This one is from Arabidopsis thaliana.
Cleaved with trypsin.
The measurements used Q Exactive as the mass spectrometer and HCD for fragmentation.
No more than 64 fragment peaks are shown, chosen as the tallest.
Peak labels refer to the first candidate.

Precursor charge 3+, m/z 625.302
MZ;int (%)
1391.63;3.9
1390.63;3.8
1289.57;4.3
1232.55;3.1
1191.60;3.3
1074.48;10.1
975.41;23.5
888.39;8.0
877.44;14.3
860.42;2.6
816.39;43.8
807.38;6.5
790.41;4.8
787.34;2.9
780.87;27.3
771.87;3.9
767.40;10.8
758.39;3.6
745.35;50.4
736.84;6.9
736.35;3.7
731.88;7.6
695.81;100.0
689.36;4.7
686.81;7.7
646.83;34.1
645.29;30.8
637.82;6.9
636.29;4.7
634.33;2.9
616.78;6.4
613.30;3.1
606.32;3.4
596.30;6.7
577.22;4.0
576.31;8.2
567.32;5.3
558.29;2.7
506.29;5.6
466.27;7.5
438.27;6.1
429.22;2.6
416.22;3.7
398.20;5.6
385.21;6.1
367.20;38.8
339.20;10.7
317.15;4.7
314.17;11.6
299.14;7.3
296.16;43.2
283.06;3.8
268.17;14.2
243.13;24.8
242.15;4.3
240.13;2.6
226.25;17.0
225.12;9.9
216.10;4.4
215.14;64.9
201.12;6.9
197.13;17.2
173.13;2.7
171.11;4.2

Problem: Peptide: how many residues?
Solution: 19 residues long.

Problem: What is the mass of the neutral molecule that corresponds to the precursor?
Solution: Taking the proton mass 1.00728 off the m/z and then multiplying by 3 gives 1872.884 Da.

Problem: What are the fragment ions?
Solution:
mz,ion
171.11,AV internal
173.13,VT-CO internal
201.12,VT internal
215.14,a2
216.10,TN internal
225.12,b2-H2O
242.15,AAV internal
243.13,b2
296.16,b3-H2O
314.17,b3
317.15,TGGT internal
367.20,b4-H2O
385.21,b4
466.27,b5-H2O
506.29,y5
567.32,b6-H2O
596.30,y13-H3PO4^2
616.78,y12^2
636.29,y13-H2O^2
645.29,y13^2
646.83,y14-H3PO4^2
686.81,y14-H2O^2
689.36,y7-H3PO4
695.81,y14^2
731.88,y16-H3PO4^2
736.35,y15-H2O^2
745.35,y15^2
767.40,y17-H3PO4^2
771.87,y16-H2O^2
780.87,y16^2
787.34,y7
790.41,y8-H3PO4
807.38,y17-H2O^2
816.39,y17^2
877.44,y9-H3PO4
888.39,y8
975.41,y9
1074.48,y10
1191.60,y13-H3PO4
1232.55,y12
1289.57,y13
1390.63,y14
1391.63,y14 isotope

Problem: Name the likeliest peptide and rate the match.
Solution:
1. ELAAVTGGTVSTNS[+79.9663]GSSKK (0.85)
2. ELAAVTGGTVSTNSGSS[+79.9663]KK (0.05)
3. ELAAVTGGTVSTNSGS[+79.9663]SKK (0.05)

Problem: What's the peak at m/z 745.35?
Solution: m/z 745.35 is labelled y15^2, which refers to the last 15 residues (VTGGTVSTNSGSSKK), charge 2+.

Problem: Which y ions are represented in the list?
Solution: y5, y7, y8, y9, y10, y12, y13, y14, y15, y16 and y17.